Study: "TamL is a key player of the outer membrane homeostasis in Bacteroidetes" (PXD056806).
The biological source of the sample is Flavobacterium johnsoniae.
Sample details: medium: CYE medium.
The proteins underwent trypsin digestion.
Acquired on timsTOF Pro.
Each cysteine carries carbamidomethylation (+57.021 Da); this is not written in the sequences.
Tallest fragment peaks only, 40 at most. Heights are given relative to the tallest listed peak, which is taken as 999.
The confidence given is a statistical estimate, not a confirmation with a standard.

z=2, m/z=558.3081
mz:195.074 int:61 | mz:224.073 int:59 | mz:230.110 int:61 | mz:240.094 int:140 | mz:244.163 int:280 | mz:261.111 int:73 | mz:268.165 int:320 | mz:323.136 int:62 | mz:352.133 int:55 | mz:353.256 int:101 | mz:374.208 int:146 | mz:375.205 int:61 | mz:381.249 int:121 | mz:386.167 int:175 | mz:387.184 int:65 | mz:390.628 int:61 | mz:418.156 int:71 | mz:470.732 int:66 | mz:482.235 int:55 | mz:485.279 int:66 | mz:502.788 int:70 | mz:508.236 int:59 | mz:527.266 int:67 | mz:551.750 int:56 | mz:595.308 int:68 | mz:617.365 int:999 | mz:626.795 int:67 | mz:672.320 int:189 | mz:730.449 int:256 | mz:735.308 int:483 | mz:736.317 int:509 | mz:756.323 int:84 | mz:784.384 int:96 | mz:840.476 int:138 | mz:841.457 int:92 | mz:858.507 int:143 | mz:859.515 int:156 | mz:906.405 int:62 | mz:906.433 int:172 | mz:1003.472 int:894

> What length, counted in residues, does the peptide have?
Residues: 9.

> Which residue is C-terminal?
Residue: lysine (K).

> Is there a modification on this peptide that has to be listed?
No, nothing to report.

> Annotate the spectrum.
244.16 = y2+, 617.37 = y5+, 730.45 = y6+, 858.51 = y7+, 386.17 = b3+, 240.09 = b2-H2O+, 230.11 = a2+, 374.21 = int. IPY, 859.52 = y7+ iso1

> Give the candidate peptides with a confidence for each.
1. EQQIPYIPK 99%
Probable co-eluting peptide: LPGIPM[Oxidation]DETK (2+, m/z 558.78): 268.17 = b3+, 381.25 = b4+, 736.32 = y6+, 1003.47 = y9+